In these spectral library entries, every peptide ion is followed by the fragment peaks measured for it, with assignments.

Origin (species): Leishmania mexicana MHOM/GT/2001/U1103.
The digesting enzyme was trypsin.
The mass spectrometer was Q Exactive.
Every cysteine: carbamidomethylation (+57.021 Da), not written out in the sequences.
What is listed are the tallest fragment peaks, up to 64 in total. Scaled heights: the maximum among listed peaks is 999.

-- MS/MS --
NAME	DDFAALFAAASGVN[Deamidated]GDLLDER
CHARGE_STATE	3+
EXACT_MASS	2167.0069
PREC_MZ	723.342
- 175.12 | 240 (y_1)
- 185.05 | 113
- 191.12 | 98 (internal FA-CO)
- 201.12 | 522 (internal DL-CO)
- 203.07 | 33 (a_2)
- 219.11 | 197 (internal FA)
- 229.12 | 52 (internal DL)
- 231.06 | 215 (b_2)
- 233.16 | 76
- 256.16 | 16 (internal AAL)
- 275.21 | 33
- 290.15 | 209 (internal FAA)
- 304.16 | 999 (y_2)
- 332.20 | 142 (internal ALF)
- 334.14 | 15
- 358.21 | 16
- 378.13 | 321 (b_3)
- 419.19 | 113 (y_3)
- 449.17 | 190 (b_4)
- 474.27 | 100
- 520.20 | 284 (b_5)
- 532.27 | 145 (y_4)
- 622.40 | 32
- 633.28 | 80 (b_6)
- 637.33 | 102
- 645.36 | 336 (y_5)
- 735.48 | 16
- 760.38 | 114 (y_6)
- 817.40 | 580 (y_7)
- 864.53 | 16
- 914.43 | 80 (y_8-H2O)
- 931.45 | 349
- 932.43 | 810 (y_8)
- 1031.51 | 111 (y_9)
- 1087.55 | 67
- 1088.53 | 154 (y_10)
- 1089.52 | 15
- 1094.61 | 112
- 1157.54 | 15 (y_11-H2O)
- 1174.56 | 114
- 1175.55 | 135 (y_11)
- 1246.58 | 297 (y_12)
- 1294.71 | 70
Match probability: 98%

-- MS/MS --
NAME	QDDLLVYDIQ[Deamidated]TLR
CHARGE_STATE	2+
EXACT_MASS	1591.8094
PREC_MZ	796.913
- 120.08 | 97
- 133.09 | 16
- 136.08 | 36 (imm. Y)
- 145.05 | 41
- 175.12 | 246 (y_1)
- 181.06 | 33
- 198.09 | 54
- 201.12 | 67 (internal DL-CO)
- 226.08 | 40 (b_2-H2O)
- 227.07 | 140 (b_2-NH3)
- 229.12 | 33 (internal DL)
- 233.17 | 32
- 244.09 | 123 (b_2)
- 341.11 | 373 (b_3-H2O)
- 342.09 | 239 (b_3-NH3)
- 344.15 | 99 (internal DDL)
- 359.12 | 467 (b_3)
- 378.17 | 15 (internal VYD)
- 389.25 | 115 (y_3)
- 426.20 | 58
- 427.18 | 304
- 444.21 | 39 (a_4)
- 454.19 | 195 (b_4-H2O)
- 455.18 | 366 (b_4-NH3)
- 472.20 | 157 (b_4)
- 518.29 | 64 (y_4)
- 567.28 | 94 (b_5-H2O)
- 568.27 | 96 (b_5-NH3)
- 631.38 | 593 (y_5)
- 746.40 | 287 (y_6)
- 787.90 | 36 (precursor-H2O²⁺)
- 909.47 | 999 (y_7)
- 1008.54 | 979 (y_8)
- 1121.62 | 520 (y_9)
- 1234.71 | 85 (y_10)
- 1349.72 | 119
- 1464.76 | 16 (y_12)
Match probability: 99%

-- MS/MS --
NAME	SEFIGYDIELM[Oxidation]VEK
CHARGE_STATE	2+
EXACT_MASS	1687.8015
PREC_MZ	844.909
- 120.08 | 702 (imm. F)
- 129.10 | 57 (y_1-H2O)
- 130.09 | 12 (y_1-NH3)
- 136.08 | 81 (imm. Y)
- 147.11 | 49 (y_1)
- 154.05 | 11
- 171.08 | 25
- 175.12 | 47
- 189.09 | 264 (a_2)
- 201.12 | 25 (internal DI-CO)
- 217.08 | 999 (b_2)
- 229.12 | 11 (internal DI)
- 232.14 | 13
- 233.17 | 280 (internal FI-CO)
- 258.14 | 43 (y_2-H2O)
- 261.16 | 141 (internal FI)
- 276.16 | 38 (y_2)
- 318.18 | 12 (internal FIG)
- 319.13 | 11
- 336.12 | 63 (internal GYD)
- 346.14 | 24 (b_3-H2O)
- 358.16 | 27
- 360.23 | 28
- 364.15 | 409 (b_3)
- 372.15 | 11
- 375.22 | 71 (y_3)
- 390.17 | 12
- 449.20 | 43
- 458.26 | 108 (y_4-CH4SO)
- 471.24 | 27
- 489.24 | 12 (internal ELM[Oxidation]V)
- 522.26 | 104 (y_4)
- 571.35 | 93 (y_5-CH4SO)
- 578.25 | 54
- 635.35 | 93 (y_5)
- 691.33 | 11
- 700.38 | 44
- 738.45 | 11
- 760.39 | 29
- 764.39 | 49 (y_6)
- 813.48 | 30
- 873.48 | 52
- 877.47 | 46 (y_7)
- 928.50 | 103 (y_8-CH4SO)
- 992.50 | 108 (y_8)
- 1091.57 | 48
- 1148.58 | 252 (y_10-CH4SO)
- 1155.55 | 25
- 1212.58 | 212 (y_10)
- 1214.58 | 71
- 1261.69 | 12
- 1262.68 | 22
- 1325.68 | 11
Match probability: 99%